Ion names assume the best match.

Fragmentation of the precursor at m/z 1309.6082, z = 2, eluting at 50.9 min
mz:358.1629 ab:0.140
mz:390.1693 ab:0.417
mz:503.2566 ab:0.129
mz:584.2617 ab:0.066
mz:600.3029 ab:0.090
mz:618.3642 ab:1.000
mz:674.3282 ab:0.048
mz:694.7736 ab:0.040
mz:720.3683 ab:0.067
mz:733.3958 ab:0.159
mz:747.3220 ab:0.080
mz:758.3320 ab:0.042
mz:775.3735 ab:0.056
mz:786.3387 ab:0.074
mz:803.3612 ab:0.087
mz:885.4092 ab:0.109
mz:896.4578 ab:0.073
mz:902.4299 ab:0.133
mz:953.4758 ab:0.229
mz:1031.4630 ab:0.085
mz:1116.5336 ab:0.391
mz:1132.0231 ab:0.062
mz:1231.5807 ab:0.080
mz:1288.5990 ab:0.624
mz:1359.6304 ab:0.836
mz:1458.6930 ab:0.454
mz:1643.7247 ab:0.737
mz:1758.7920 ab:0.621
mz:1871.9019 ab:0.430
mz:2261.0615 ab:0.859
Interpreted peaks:
358.1629 b3
390.1693 int. PEY
503.2566 int. IPEY
584.2617 b5
618.3642 y6
733.3958 y7
747.3220 b6
896.4578 y8
953.4758 y9
1031.4630 b9
1116.5336 y10
1231.5807 y11
1288.5990 y12
1359.6304 y13
1458.6930 y14
1758.7920 y17
1871.9019 y18
2261.0615 y21
Proposed peptides:
1. S[Formyl]EIPEYLNGEVAGDYGYDPFGLGK - 65%
2. [Formyl]-SEIPEYLNGEVAGDYGYDPFGLGK - 20%
3. another sequence or form - 15%
Positional isomers that this scan does not fully resolve.
Measured neutral mass: 2617.202 Da

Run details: The sample material stems from Arabidopsis thaliana. Conditions of this sample: strain: Col-0; time: 2.5 weeks growth; medium: soil, 16 hour photoperiod. Digested with trypsin. Data acquired on Q Exactive.